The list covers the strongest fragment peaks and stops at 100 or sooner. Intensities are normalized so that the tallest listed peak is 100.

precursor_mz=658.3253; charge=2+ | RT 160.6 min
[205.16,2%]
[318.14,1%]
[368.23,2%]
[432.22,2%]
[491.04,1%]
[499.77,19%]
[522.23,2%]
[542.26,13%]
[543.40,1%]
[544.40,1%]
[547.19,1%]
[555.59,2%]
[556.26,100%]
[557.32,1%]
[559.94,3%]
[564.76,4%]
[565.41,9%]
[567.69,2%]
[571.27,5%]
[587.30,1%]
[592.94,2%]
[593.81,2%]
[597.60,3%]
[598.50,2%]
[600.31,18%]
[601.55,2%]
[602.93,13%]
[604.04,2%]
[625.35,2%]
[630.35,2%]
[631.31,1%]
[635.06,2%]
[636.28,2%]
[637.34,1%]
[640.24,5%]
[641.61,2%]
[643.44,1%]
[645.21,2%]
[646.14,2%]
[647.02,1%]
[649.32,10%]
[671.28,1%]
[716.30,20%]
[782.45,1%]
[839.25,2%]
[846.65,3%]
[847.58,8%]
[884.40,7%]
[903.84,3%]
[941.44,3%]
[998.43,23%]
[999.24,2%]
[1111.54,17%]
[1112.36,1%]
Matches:
- [TMT6plex]-GQDDAPAGGIW (prob. 99%)
Mods: a TMT 6/10/11-plex tag on the N-terminus
Theoretical neutral mass: 1314.6407 Da
Precursor mass error: -3.5 ppm
Backbone bonds with an ion: 5 of 10
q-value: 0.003
Observed mass: 1314.636 Da
Termini: one end was not made by the enzyme
Stretches of unproven order: G1-A5, P6-A7
Peak labels:
- b9, 998.43
- b5, 716.30
- y6, 600.31
- b10, 1111.54
- precursor-H2O++, 649.32
- b7, 884.40
- b8, 941.44
- y4, 432.22
- y1, 205.16
- b9 M+1, 999.24
- y2, 318.14
- b10 M+1, 1112.36

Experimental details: Source organism: Rattus norvegicus. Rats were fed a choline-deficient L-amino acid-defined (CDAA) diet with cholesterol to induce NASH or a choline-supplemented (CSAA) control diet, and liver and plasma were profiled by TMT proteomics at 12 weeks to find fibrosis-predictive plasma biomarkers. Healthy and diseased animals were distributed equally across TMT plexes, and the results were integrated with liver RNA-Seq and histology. Conditions of this sample: strain: Han Wistar (RjHan:WI); time: 12 weeks on diet; diet: CDAA and CSAA animals mixed in one TMT plex. The peptides come from proteins digested with trypsin. Recorded with CID fragmentation (instrument: Orbitrap Fusion Lumos). Fragment m/z values are accurate only to about 0.5.